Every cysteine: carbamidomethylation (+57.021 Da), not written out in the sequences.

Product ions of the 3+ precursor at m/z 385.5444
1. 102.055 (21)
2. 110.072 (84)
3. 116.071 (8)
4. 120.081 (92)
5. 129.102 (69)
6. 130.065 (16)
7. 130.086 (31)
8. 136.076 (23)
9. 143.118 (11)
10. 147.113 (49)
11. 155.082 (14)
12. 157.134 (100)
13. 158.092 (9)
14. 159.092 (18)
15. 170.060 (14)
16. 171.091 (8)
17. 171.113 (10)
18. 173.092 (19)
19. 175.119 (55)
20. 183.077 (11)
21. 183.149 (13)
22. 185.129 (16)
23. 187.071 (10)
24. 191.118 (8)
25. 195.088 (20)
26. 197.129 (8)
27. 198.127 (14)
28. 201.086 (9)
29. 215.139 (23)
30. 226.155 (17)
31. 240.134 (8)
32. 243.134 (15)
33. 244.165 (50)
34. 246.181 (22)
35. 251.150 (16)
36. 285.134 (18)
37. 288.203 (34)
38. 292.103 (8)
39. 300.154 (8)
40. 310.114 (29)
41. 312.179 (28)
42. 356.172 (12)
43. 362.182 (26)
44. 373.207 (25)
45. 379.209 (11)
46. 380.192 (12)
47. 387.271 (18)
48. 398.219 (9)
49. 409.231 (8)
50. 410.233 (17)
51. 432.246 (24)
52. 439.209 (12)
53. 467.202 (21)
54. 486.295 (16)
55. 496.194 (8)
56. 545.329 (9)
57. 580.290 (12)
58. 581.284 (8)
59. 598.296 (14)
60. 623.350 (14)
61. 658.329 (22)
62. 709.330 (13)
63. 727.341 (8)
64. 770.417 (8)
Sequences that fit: no confident match

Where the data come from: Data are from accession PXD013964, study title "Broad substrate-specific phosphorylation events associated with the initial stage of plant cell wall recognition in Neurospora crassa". Species: Neurospora crassa. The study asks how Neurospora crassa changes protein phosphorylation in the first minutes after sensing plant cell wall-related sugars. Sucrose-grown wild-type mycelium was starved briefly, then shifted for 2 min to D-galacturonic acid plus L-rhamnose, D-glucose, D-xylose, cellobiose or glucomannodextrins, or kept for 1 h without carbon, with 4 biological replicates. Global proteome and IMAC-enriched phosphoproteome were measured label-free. Conditions of this sample: strain: FGSC 2489; genotype: wild type; medium: Vogel's salts, pre-grown on 2% sucrose; treatment: glucomannodextrins; dose: 2 mM; time: 2 minute. Proteolysis was carried out with trypsin. The experiment used Q Exactive as its mass spectrometer.